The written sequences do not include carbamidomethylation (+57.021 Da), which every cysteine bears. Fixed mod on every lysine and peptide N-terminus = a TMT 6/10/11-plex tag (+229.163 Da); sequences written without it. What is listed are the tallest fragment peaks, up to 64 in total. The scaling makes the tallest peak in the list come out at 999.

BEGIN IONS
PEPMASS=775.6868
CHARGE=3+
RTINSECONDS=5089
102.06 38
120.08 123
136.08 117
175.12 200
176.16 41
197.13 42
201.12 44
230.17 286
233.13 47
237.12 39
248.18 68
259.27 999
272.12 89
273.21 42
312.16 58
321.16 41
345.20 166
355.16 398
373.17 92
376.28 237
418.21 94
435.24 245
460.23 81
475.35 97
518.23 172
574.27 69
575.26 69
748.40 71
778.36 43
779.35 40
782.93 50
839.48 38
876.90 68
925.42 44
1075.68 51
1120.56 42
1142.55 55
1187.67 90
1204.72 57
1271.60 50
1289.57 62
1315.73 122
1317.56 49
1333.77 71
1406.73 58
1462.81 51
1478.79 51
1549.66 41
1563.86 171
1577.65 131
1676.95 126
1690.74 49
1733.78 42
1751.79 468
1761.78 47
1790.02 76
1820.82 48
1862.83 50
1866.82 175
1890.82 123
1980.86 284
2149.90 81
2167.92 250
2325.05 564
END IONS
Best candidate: DNDGFFEETAAEIAEPYR + a sodium ion in place of a proton (+21.982 Da) (site open), highly likely, 90%
Source protein: Uncharacterized protein YqfX (yqfX, P54481) | Organism: Bacillus subtilis | Measured neutral mass: 2324.039 Da
Interpreted peaks: precursor (2325.05) | y15 (1751.79) | cleaved tag (230.17) | y17 (1980.86) | y3 (435.24) | y1 (175.12) | y16 (1866.82) | b1 (345.20) | b12 (1577.65) | F immonium (120.08) | b15 (1890.82) | Y immonium (136.08) | y3-NH3 (418.21) | int(TAAE) (373.17) | int(AAE) (272.12) | y6 (748.40) | b3 (574.27) | a15 (1862.83) | y11 (1271.60) | b13 (1690.74) | b14 (1761.78) | b6 (925.42) | b5 (778.36) | y10 (1120.56) | y15-H2O (1733.78) | y2-NH3 (321.16) | a12 (1549.66) | E immonium (102.06)

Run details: Organism(s): Bacillus subtilis PY79. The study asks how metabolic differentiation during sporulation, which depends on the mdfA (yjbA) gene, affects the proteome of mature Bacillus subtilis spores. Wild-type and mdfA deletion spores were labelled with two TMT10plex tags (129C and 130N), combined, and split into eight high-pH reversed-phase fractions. Sample conditions: strain: PY79; material: mature spores; extract: high pH reversed-phase peptide fraction; fraction: 1. The proteins underwent trypsin digestion. Acquisition instrument: Orbitrap Fusion.